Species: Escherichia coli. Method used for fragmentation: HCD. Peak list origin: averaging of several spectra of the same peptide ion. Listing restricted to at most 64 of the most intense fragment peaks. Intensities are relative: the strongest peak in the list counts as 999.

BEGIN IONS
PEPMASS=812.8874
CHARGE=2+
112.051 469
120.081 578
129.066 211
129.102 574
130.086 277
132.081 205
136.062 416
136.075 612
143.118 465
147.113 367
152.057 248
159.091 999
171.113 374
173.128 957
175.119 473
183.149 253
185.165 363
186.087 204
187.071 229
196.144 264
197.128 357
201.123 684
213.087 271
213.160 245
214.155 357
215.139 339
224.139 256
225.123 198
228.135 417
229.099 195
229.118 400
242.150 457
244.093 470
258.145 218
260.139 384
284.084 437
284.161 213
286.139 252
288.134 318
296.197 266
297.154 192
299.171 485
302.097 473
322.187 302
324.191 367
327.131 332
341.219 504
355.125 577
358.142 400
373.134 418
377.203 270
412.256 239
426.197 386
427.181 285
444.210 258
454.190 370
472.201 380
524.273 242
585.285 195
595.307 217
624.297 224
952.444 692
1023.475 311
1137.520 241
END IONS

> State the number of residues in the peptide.
14 residues in total.

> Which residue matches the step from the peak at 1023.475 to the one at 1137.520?
Gap of 114.045 observed, consistent with residue mass 114.043 for asparagine (N).

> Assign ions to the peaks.
y1 at 147.113, y3 at 377.203, y4 at 524.273, y5 at 595.307, y8 at 952.444, y9 at 1023.475, y10 at 1137.520, b2 at 201.123, y1-H2O at 129.102, y1-NH3 at 130.086, y2-H2O at 258.145, b3-H2O at 284.161, a2 at 173.128, internal PME at 358.142, imm. F at 120.081, imm. W at 159.091

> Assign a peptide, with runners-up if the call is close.
SLTWNAPMEAFTEK
Est. probability: 0.99